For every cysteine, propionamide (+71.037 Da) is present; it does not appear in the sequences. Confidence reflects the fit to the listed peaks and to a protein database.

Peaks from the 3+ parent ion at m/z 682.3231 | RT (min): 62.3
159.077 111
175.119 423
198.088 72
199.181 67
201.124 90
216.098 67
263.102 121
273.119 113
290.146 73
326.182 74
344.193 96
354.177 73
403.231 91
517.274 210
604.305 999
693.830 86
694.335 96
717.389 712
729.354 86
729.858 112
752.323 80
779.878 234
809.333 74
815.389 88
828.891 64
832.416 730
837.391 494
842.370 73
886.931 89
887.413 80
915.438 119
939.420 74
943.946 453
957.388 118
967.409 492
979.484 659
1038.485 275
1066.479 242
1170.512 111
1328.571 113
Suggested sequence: unassigned
Observed mass: 2043.947 Da

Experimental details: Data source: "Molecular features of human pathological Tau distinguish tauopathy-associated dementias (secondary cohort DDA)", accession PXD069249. Organism of origin: Homo sapiens. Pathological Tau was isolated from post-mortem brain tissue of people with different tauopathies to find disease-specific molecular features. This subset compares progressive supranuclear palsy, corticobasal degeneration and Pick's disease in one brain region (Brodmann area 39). Experimental condition: material: brain tissue, Brodmann area 39; extract: sarkosyl-insoluble fraction; clinical group: progressive supranuclear palsy. Protein digestion was performed with trypsin. Tandem mass spectra were obtained on Q Exactive HF by means of HCD fragmentation.